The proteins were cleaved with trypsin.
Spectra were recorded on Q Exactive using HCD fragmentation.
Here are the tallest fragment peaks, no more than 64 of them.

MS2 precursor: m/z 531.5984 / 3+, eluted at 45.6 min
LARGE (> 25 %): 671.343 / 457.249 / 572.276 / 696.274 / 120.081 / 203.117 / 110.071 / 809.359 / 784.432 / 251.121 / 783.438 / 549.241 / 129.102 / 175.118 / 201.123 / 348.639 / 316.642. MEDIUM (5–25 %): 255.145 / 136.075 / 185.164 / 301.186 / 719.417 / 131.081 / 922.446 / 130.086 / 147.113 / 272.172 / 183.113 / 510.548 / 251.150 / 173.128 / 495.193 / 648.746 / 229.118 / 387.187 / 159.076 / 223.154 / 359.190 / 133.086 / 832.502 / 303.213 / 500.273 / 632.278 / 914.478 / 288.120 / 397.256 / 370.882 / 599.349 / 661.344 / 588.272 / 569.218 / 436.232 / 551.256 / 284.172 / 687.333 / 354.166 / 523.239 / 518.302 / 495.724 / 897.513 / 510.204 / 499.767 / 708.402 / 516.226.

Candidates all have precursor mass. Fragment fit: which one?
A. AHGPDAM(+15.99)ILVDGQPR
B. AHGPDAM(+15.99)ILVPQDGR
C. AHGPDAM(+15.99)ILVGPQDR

A, peptide AHGPDAM(+15.99)ILVDGQPR.

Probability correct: 99%
Peaks accounted for:
Imm-H 110.07
y1+ 175.12
y2-NH3+ 255.15
y2+ 272.17
b7++ 348.64
y4+ 457.25
b6+ 549.24
y5+ 572.28
b12-H2O++ 588.27
b7-CH4SO+ 632.28
y6+ 671.34
b7+ 696.27
y7+ 784.43
b8+ 809.36
y8+ 897.51
b9+ 922.45